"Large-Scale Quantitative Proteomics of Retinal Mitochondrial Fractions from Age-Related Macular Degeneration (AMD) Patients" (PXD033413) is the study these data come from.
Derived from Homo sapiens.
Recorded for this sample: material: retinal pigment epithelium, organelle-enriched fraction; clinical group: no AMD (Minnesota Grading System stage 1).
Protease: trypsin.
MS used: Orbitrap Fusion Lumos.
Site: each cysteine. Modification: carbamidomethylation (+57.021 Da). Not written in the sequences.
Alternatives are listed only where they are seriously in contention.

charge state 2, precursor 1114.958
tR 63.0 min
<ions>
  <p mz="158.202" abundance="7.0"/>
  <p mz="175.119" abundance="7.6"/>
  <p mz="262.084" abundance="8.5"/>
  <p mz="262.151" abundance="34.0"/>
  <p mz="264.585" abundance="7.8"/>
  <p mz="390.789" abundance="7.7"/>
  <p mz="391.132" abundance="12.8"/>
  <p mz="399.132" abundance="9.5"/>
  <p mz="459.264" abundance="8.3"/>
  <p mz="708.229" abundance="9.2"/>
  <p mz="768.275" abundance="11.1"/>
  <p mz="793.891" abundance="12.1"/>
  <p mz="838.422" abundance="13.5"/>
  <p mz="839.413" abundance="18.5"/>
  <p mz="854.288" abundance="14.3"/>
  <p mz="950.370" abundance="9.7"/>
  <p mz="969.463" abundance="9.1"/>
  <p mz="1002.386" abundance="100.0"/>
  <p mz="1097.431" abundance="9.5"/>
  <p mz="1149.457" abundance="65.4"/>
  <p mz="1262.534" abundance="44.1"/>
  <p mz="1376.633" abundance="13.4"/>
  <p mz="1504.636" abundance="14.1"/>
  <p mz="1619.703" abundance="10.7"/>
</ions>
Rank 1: TCEGYNEIIFPHCACDSR
Confidence: confident, 99%
Modifications: only the fixed ones | Formula: C92H137N27O32S3 | Theoretical neutral mass: 2227.9085 Da | Taxon: Homo sapiens | Neutral mass: 2227.901 Da
What each peak is: y1 at 175.12, b2 at 262.08, y2 at 262.15, b3 at 391.13, b6-NH3 at 708.23, y6 at 768.28, b7 at 854.29, y8 at 1002.39, y9 at 1149.46, y10 at 1262.53